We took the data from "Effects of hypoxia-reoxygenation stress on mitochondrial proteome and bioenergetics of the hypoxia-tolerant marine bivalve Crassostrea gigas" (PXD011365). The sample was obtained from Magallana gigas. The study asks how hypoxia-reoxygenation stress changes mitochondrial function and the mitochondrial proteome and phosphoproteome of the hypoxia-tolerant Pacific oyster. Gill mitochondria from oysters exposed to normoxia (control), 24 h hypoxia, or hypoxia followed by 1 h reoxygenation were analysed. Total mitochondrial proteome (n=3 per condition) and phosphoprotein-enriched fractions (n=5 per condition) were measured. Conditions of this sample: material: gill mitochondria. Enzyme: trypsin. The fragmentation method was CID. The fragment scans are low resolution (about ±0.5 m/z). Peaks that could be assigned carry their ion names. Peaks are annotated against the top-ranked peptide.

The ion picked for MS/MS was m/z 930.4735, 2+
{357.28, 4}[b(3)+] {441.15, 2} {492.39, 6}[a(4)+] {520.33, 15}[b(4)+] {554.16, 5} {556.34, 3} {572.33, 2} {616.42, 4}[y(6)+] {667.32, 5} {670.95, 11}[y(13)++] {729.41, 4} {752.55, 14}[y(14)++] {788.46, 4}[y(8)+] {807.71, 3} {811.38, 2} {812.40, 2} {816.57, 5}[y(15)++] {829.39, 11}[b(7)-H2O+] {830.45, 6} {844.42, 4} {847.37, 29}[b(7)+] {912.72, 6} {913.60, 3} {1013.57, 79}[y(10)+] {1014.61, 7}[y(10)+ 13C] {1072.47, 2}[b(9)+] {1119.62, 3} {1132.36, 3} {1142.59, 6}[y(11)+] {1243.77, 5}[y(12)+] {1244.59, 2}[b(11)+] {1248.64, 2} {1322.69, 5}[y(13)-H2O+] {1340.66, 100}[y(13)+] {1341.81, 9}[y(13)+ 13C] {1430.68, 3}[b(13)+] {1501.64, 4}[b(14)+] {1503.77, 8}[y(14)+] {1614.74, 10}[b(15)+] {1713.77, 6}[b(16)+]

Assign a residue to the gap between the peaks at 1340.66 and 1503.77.
The match is tyrosine (Y): gap 163.11, residue mass 163.06.

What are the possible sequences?
LDQYPTEPQGDSVAIVK, 0.99

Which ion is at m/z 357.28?
It is b(3)+ at m/z 357.28: the first 3 residues (LDQ), charge 1+.